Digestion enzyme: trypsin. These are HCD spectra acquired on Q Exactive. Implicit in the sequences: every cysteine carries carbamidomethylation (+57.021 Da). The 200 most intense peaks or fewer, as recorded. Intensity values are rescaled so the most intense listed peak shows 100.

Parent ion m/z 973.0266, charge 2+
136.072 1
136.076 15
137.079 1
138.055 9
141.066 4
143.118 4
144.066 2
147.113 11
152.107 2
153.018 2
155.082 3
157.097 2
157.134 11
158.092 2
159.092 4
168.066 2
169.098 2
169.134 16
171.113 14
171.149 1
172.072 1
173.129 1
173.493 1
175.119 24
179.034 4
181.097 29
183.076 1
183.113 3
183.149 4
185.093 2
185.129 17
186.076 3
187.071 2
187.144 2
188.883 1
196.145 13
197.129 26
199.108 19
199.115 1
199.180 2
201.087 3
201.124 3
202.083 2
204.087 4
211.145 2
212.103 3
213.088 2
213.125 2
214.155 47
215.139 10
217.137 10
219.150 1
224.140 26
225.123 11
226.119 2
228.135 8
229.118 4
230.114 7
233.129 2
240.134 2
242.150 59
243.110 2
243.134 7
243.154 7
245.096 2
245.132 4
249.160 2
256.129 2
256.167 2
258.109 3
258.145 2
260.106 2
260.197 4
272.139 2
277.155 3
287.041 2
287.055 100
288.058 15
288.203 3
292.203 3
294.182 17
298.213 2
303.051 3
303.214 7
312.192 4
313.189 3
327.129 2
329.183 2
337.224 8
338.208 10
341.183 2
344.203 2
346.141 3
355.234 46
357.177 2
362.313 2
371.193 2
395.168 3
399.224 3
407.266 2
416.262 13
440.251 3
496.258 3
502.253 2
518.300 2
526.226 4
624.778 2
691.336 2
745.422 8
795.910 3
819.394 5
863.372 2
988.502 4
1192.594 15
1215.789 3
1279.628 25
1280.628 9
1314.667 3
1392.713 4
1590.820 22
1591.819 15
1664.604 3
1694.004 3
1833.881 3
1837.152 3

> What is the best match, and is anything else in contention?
{"QLLPTISGFNELSEGALR": "high, 99%"}

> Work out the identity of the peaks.
158.092	y1-NH3
175.119	y1
214.155	a2
224.140	b2-H2O
225.123	b2-NH3
240.134	internal ISG-H2O
242.150	b2
243.154	b2 isotope
258.109	internal EGA
258.145	internal ISG
288.203	y2
294.182	internal LPT-H2O
312.192	internal LPT
337.224	b3-H2O
338.208	b3-NH3
355.234	b3
357.177	internal NEL
371.193	internal EGAL
399.224	internal PTIS
416.262	y4
745.422	y7
795.910	y15++
988.502	y9
1192.594	y11
1279.628	y12
1280.628	y12 isotope
1392.713	y13
1590.820	y15
1591.819	y15 isotope

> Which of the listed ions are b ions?
b2 and b3.

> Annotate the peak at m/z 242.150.
m/z: 242.150 | Ion: b2 | Description: the first 2 residues (QL), charge 1+

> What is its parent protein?
Polysaccharide export protein (wza, A0SQF8), residues 364 to 381.

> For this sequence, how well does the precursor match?
The m/z calculates to 973.0231, so the error is +3.6 ppm.